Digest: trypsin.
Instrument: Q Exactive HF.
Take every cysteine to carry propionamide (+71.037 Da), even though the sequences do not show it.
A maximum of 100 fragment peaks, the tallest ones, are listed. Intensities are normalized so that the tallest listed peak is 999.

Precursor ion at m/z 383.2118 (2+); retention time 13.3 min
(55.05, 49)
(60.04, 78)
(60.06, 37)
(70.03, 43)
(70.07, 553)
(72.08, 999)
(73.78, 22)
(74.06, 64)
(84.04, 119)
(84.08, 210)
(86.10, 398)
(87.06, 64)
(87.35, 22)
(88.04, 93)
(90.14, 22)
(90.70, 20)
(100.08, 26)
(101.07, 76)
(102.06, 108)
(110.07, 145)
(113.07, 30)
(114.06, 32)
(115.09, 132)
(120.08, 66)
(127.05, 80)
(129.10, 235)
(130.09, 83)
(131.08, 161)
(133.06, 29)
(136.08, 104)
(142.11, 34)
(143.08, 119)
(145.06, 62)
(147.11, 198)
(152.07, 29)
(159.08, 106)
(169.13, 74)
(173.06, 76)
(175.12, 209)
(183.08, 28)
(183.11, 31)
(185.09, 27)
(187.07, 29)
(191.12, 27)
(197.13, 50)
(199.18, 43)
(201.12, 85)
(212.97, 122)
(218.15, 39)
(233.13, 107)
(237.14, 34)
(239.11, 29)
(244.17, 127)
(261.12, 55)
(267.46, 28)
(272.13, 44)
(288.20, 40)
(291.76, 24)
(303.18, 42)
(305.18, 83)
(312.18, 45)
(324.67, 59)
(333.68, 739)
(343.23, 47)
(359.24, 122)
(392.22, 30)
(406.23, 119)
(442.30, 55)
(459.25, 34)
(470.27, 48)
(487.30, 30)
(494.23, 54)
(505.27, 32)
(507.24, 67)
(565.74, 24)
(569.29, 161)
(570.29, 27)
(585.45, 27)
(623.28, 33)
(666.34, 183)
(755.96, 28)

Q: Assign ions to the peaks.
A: 147.11 = y1 +K, 218.15 = y2 +A, 305.18 = y3 +S, 406.23 = y4 +T, 569.29 = y5 +Y, 666.34 = y6 +P, 333.68 = y6^2, 197.13 = b2 +VP, 129.10 = y1-H2O, 130.09 = y1-NH3, 201.12 = y2-NH3, 324.67 = y6-H2O^2, 169.13 = a2, 131.08 = int SA-CO, 159.08 = int SA, 233.13 = int PY-CO, 261.12 = int PY, 60.04 = imm. S, 70.07 = imm. P, 72.08 = imm. V, 74.06 = imm. T, 84.08 = imm. K-NH3, 136.08 = imm. Y

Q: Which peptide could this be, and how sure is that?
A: VPYTSAK
P(correct): 0.99

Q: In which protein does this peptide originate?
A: Cytosolic beta-glucosidase (GBA3, A0A3Q1M378), residues 487 to 493.

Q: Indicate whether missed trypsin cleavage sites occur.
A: None present.